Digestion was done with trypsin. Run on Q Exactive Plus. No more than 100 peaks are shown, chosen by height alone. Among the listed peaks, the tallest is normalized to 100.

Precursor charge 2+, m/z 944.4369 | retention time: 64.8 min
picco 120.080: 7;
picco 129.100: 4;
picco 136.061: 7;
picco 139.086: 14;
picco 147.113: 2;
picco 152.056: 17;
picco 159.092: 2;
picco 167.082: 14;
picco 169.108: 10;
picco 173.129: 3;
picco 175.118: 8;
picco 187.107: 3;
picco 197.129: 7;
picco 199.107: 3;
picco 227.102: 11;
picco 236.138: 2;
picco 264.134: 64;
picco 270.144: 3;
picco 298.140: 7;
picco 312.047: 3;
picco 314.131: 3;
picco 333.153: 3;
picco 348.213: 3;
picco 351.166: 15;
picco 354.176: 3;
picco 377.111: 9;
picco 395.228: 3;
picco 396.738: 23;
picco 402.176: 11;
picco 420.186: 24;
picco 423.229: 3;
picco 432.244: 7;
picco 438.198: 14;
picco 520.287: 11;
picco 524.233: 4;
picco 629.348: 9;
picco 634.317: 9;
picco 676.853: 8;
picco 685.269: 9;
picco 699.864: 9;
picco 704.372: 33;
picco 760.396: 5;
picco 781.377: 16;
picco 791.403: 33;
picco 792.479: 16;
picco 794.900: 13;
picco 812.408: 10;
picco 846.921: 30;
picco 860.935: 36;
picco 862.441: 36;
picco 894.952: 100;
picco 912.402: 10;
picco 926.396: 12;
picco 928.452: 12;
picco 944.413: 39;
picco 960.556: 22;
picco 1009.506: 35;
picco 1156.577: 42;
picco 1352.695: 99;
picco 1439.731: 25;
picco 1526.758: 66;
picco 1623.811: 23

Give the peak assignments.
1352.70 y(12)
1526.76 y(14)
264.13 b(3)-H3PO4
1156.58 y(10)
862.44 y(8)
860.94 y(16)^2
1009.51 y(9)
791.40 y(7)
704.37 y(6)
1439.73 y(13)
1623.81 y(15)
351.17 b(4)-H3PO4
167.08 b(2)-H3PO4
438.20 b(5)-H3PO4
928.45 b(9)-H3PO4
520.29 y(4)
812.41 y(15)^2
634.32 b(7)-H3PO4
175.12 y(1)
676.85 y(12)^2
197.13 internal PV
120.08 imm F
423.23 y(3)
199.11 internal PT

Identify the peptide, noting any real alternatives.
S(+79.97)PPSSPVFFASPSPTFR (prob. 99%)

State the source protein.
Isoform 2 of 3',5'-cyclic-AMP phosphodiesterase 4A (PDE4A, P27815-2), residues 44 to 60.